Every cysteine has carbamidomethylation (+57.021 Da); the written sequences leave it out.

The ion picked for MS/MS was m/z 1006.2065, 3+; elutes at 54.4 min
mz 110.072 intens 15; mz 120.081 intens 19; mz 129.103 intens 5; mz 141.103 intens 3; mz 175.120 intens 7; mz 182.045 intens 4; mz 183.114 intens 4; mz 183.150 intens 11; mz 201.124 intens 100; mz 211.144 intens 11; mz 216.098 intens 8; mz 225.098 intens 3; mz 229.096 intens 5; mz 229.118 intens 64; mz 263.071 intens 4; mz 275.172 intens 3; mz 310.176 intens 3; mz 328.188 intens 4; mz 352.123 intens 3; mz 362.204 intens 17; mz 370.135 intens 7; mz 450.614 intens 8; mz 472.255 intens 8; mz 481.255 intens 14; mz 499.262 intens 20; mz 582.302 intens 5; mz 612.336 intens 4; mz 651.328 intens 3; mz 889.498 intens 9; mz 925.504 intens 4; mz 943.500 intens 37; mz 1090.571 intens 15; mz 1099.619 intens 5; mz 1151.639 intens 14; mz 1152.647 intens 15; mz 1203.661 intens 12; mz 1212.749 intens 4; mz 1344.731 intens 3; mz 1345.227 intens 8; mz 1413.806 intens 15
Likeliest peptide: DLVGNNTPIFFIRDPILFPSFIHSQK at M+1
Conf.: unlikely
Next best: DLVGNN[Deamidated]TPIFFIRDPILFPSFIHSQK (unlikely); DLVGN[Deamidated]NTPIFFIRDPILFPSFIHSQK (unlikely)
Protein: Catalase (CAT, P04040)
Organism: Homo sapiens
Measured neutral mass: 3015.598 Da (M+1 peak)
Ion assignments (top candidate):
201.124 a2
229.118 b2
943.500 y8
499.262 y4
120.081 imm. F
362.204 y3
1090.571 y9
1413.806 y12
110.072 imm. H
481.255 y4-18
1151.639 y19^2+
1203.661 y10
211.144 PI internal
183.150 PI-28 internal
216.098 NT internal
472.255 y8^2+
1345.227 y23^2+ M+1
129.103 y1-18
582.302 PSFIH internal
925.504 y8-18
328.188 b3
225.098 HS internal
275.172 y2
1344.731 y23^2+
310.176 b3-18

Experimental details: Sample origin: Homo sapiens. The peptide ions were fragmented by HCD.